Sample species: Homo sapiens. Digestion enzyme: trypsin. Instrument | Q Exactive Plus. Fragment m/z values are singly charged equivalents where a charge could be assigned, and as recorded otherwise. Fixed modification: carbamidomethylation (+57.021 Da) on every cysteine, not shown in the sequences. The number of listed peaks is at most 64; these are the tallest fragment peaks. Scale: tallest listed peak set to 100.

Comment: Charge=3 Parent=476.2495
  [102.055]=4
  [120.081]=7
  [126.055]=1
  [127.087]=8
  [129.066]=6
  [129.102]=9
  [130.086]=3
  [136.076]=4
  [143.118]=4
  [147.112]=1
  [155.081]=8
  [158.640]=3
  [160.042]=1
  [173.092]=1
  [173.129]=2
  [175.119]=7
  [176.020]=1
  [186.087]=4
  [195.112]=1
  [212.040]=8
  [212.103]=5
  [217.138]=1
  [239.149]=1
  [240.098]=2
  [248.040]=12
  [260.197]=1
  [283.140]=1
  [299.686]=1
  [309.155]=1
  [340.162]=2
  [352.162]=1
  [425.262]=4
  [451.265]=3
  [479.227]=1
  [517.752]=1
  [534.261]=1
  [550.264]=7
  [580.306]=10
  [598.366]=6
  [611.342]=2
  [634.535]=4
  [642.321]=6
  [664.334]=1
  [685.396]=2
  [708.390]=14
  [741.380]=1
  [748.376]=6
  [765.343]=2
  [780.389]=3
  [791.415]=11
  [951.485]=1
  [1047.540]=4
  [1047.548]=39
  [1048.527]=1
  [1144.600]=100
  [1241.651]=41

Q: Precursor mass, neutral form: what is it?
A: 1425.727 Da, where the mass equals 3 times (m/z − 1.00728).

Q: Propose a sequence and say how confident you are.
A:
1. AGGPPPGGGAPWHLR (confidence 99%)

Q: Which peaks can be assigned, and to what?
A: [(1144.600, "y11"), (1241.651, "y12"), (1047.548, "y10"), (708.390, "y5"), (155.081, "internal GP"), (127.087, "internal GP-CO"), (175.119, "y1"), (129.066, "b2"), (212.103, "internal GGP"), (425.262, "y3"), (186.087, "b3"), (340.162, "internal PGGGA"), (611.342, "y4"), (534.261, "b7"), (195.112, "internal PP"), (309.155, "internal GGPP"), (283.140, "b4")]